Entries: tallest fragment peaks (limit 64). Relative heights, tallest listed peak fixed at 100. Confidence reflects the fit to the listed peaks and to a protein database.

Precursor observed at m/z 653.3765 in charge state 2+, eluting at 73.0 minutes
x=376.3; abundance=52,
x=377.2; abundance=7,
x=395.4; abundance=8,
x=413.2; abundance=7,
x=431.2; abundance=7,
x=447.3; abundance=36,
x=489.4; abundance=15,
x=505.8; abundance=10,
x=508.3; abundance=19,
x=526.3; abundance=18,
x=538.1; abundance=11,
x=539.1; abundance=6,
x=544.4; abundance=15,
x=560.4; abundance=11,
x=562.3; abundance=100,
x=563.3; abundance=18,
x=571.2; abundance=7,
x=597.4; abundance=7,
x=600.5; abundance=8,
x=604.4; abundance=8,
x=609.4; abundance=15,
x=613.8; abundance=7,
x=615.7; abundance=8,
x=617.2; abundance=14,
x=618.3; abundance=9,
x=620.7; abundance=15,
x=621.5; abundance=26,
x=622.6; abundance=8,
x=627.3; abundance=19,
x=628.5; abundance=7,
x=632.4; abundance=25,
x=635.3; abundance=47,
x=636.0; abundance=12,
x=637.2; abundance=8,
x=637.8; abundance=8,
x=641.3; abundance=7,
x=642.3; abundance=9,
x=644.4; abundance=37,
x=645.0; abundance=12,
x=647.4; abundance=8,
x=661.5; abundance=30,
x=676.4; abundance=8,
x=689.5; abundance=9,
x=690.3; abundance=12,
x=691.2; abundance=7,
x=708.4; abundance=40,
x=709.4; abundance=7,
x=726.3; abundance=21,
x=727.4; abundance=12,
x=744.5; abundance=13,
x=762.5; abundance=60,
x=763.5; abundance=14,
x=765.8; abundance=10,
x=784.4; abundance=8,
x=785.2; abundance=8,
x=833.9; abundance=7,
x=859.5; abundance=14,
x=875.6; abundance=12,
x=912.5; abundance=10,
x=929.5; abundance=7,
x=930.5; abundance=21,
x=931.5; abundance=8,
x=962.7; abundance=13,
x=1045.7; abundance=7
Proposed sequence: ETLSLTVDAK(tmt)
Chance of being right: 0.99
Runners-up: none found
Modifications: a TMT 6/10/11-plex tag on K10
Elemental formula: C54[13C]4H101N12[15N]O20
Theoretical neutral mass: 1304.7390 Da
Mass error: -0.5 ppm
Bond coverage: 7 of 9
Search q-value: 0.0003
Protein's organism: Homo sapiens
Order not fixed by the main ion series: E1-L3
Assigned peaks: 376.3 (y1) | 447.3 (y2) | 562.3 (y3) | 661.5 (y4) | 762.5 (y5) | 875.6 (y6) | 962.7 (y7) | 431.2 (b4) | 544.4 (b5) | 744.5 (b7) | 859.5 (b8) | 930.5 (b9) | 413.2 (b4-H2O) | 526.3 (b5-H2O) | 627.3 (b6-H2O) | 912.5 (b9-H2O) | 644.4 (parent-H2O++) | 377.2 (y1 iso1) | 563.3 (y3 iso1) | 628.5 (b6-H2O iso1) | 763.5 (y5 iso1) | 931.5 (b9 iso1)

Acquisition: Source organism: Homo sapiens. The sample: strain: SH-SY5Y; material: cell lysate; extract: streptavidin enrichment of probe-labelled proteins. Cleaved with trypsin. Instrument and fragmentation method: Orbitrap Fusion Lumos, CID. Fragments were measured at unit resolution, so match them within 0.5 m/z.